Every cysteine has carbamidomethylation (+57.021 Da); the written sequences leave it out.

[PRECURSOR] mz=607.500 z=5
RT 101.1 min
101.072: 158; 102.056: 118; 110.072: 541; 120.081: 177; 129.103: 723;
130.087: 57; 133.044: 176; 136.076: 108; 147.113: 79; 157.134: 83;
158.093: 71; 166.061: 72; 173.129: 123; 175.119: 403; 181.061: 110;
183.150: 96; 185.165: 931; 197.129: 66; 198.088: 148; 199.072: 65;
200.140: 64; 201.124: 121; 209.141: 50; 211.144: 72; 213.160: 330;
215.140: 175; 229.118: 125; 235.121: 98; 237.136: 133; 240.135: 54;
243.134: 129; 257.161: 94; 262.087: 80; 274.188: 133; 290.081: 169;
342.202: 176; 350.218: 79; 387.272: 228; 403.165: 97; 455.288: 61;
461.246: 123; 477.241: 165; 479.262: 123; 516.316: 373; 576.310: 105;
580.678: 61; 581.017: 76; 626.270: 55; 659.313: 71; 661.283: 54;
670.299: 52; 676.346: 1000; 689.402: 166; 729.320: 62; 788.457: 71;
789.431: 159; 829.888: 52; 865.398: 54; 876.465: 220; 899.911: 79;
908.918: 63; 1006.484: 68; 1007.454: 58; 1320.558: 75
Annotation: 101.072 is imm. Q, 102.056 is imm. E, 110.072 is imm. H, 133.044 is imm. C(cam), 158.093 is y_1-NH3, 173.129 is int. SL-CO, 175.119 is y_1, 185.165 is a_2, 201.124 is int. SL, 209.141 is int. VH-CO, 213.160 is b_2, 215.140 is int. EI-CO, 229.118 is int. VE, 235.121 is int. HP, 237.136 is int. VH, 243.134 is int. EI, 257.161 is y_2-NH3, 262.087 is int. CE-CO, 274.188 is y_2, 290.081 is int. CE, 342.202 is b_3, 350.218 is int. IVH, 387.272 is y_3, 403.165 is int. LCE, 455.288 is b_4, 479.262 is int. EIVH, 516.316 is y_4, 659.313 is y_5-NH3, 676.346 is y_5, 789.431 is y_6, 876.465 is y_7, 1006.484 is b_18-H2O++, 1007.454 is y_17-NH3++
Ranked matches:
1. LVEIVHPSQEEDRHSN(+0.98)ASQSLCEIVR, probability 50%
2. LVEIVHPSQ(+0.98)EEDRHSNASQSLCEIVR, probability 20%
3. LVEIVHPSQEEDRHSNASQ(+0.98)SLCEIVR, probability 15%
The site of the modification is ambiguous.
Neutral mass: 3032.464 Da

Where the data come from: Derived from Homo sapiens. The sample: material: peripheral blood mononuclear cells; treatment: untreated control; extract: cytoplasmic proteins; method: LC-MS/MS, Q Exactive. Proteolysis: trypsin. Fragmentation by HCD.